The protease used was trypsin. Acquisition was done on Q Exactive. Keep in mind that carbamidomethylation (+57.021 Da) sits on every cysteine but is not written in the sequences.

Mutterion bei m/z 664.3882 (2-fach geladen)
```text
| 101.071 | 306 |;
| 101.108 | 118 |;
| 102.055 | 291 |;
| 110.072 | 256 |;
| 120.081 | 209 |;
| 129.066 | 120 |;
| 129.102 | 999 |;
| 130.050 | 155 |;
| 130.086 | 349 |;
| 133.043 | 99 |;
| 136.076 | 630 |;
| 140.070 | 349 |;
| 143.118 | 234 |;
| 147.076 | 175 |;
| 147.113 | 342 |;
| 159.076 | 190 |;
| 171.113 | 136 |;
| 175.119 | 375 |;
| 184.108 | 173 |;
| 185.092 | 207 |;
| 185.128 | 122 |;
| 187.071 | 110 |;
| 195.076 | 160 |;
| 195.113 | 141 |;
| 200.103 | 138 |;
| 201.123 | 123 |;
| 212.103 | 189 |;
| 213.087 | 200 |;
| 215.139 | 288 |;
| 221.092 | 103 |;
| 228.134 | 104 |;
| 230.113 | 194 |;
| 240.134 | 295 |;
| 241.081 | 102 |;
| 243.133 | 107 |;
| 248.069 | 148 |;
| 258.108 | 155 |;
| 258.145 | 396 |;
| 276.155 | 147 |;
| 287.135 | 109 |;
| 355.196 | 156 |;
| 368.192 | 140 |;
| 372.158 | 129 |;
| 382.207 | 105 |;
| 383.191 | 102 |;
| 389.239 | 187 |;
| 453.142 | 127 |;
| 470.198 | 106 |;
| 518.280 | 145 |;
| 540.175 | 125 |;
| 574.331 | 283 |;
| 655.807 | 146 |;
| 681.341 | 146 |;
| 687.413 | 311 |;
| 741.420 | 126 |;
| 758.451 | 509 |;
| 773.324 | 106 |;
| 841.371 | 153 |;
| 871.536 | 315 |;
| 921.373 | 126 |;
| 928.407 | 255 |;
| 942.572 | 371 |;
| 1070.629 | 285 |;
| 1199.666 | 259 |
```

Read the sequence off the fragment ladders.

In neutral form, the 2+ precursor at m/z 664.3882 has a mass of 1326.762 Da.

The y-ion series, read from the C-terminus, with a start of 19.018 (water plus a proton):
y1 175.119: +156.101 = R
y ion 574.331: +399.212 = a gap, not read here
y ion 687.413: +113.082 = L/I
y ion 758.451: +71.038 = A
y ion 871.536: +113.085 = L/I
y ion 942.572: +71.036 = A
y ion 1070.629: +128.057 = Q
y ion 1199.666: +129.037 = E
Gap from the last y ion to MH+: 128.10 = K

These singly charged ions give only part of the sequence: KEQALAL[gap 399.212]R. Read L as L or I.

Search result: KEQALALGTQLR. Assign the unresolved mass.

- GTQL: calculated 399.212, observed 399.212
Peptide mass: 1326.762 Da (calculated).

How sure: very strong, 99%
Annotation:
- 175.119: y1
- 574.331: y5
- 687.413: y6
- 758.451: y7
- 871.536: y8
- 942.572: y9
- 1070.629: y10
- 1199.666: y11
- 258.145: b2
- 741.420: y7-17
- 240.134: b2-18
- 368.192: b3-18
- 101.108: a1
- 287.135: internal GTQ
- 101.071: imm(Q)
- 102.055: imm(E)